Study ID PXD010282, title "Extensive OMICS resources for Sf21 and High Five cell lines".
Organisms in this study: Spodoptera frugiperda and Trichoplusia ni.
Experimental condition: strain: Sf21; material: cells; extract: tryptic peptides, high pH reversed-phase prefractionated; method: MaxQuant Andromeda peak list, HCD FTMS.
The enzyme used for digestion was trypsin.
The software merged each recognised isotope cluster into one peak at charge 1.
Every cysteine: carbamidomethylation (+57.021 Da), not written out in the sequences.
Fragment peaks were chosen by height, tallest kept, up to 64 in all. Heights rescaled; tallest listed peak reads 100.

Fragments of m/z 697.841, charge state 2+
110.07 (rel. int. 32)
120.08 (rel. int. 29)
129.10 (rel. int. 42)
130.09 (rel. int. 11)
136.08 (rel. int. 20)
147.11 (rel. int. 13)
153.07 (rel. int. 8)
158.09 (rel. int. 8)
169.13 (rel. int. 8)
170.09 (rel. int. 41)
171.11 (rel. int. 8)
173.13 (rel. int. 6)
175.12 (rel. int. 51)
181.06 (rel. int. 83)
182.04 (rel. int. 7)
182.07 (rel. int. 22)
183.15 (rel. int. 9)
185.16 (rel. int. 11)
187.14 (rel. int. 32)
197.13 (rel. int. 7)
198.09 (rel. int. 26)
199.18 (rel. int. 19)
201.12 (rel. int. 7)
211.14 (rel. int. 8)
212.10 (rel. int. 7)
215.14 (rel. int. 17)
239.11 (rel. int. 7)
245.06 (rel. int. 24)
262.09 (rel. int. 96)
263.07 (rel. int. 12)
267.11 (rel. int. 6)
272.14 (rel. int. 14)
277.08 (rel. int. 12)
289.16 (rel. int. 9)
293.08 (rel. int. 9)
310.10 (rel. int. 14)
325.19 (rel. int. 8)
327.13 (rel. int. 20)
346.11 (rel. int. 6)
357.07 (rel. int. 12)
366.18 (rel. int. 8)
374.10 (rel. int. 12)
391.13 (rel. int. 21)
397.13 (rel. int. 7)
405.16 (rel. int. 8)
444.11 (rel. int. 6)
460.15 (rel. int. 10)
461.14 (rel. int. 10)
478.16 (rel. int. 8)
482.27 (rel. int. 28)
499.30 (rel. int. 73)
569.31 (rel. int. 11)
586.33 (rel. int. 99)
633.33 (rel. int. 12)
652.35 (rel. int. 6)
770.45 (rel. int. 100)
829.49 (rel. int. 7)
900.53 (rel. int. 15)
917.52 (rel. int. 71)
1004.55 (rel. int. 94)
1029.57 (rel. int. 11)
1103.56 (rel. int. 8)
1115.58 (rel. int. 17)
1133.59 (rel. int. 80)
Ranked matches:
1. NM(ox)ESFALSPLNR	99%
Formula: C59H95N17O20S
Calculated monoisotopic mass: 1393.6660 Da
Share of listed intensity explained: 64%
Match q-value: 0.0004
Stretches of unproven order: N1-M2, A6-L7, P9-L10
Labelled peaks:
- 175.12: y1 +R
- 289.16: y2 +N
- 499.30: y4 +PL
- 586.33: y5 +S
- 770.45: y7 +AL
- 917.52: y8 +F
- 1004.55: y9 +S
- 1133.59: y10 +E
- 262.09: b2 +NM(ox)
- 391.13: b3 +E
- 478.16: b4 +S
- 158.09: y1-NH3
- 272.14: y2-NH3
- 482.27: y4-NH3
- 569.31: y5-NH3
- 1115.58: y10-H2O
- 198.09: b2-CH4SO
- 245.06: b2-NH3
- 327.13: b3-CH4SO
- 374.10: b3-NH3
- 460.15: b4-H2O
- 461.14: b4-NH3
- 173.13: int(LS-CO)
- 183.15: int(PL-CO)
- 201.12: int(LS)
- 211.14: int(PL)
- 277.08: int(M(ox)E)
- 325.19: int(PLN)
- 120.08: imm. F